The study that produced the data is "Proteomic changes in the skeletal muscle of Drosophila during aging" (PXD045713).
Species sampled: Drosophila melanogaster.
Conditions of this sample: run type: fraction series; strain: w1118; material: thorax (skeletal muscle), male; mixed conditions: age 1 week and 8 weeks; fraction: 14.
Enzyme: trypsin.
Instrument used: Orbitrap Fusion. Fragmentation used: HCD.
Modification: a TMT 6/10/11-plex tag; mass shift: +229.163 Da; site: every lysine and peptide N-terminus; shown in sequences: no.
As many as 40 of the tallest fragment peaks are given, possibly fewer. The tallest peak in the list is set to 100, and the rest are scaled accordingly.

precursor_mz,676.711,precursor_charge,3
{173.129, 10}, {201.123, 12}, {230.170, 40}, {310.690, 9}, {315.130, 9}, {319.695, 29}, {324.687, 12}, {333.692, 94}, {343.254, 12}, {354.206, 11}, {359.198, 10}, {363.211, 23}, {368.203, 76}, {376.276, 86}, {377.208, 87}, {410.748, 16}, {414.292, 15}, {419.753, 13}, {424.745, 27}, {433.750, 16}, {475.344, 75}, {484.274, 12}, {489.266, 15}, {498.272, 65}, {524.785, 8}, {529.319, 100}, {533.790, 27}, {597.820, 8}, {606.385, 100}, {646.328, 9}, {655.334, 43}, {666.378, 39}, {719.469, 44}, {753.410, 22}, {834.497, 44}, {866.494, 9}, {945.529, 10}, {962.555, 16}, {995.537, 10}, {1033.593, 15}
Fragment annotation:
| m/z | ion |
|---|---|
| 173.129 | internal SL-CO |
| 201.123 | internal SL |
| 230.170 | intact tag |
| 315.130 | internal AQD |
| 324.687 | b4-H2O++ |
| 333.692 | b4++ |
| 343.254 | b1 |
| 368.203 | b5-H2O++ |
| 376.276 | y1 |
| 377.208 | b5++ |
| 414.292 | b2 |
| 424.745 | b6-H2O++ |
| 433.750 | b6++ |
| 475.344 | y2 |
| 489.266 | b7-H2O++ |
| 498.272 | b7++ |
| 524.785 | b8-H2O++ |
| 529.319 | b3 |
| 533.790 | b8++ |
| 597.820 | b9++ |
| 606.385 | y3 |
| 646.328 | b10-H2O++ |
| 655.334 | b10++ |
| 666.378 | b4 |
| 719.469 | y4 |
| 753.410 | b5 |
| 834.497 | y5 |
| 866.494 | b6 |
| 945.529 | y6-NH3 |
| 962.555 | y6 |
| 995.537 | b7 |
| 1033.593 | y7 |
Possible peptides:
* IADHSLEAQDIMVK [very strong]
PTMs: only the fixed ones; Chemical formula: C83[13C]8H152N20[15N]2O27S; Monoisotopic mass: 2027.1127 Da; Bonds covered: 13 of 13; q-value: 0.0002; Protein's organism: Drosophila melanogaster; Measured neutral mass: 2027.111 Da; Order not fixed by the main ion series: none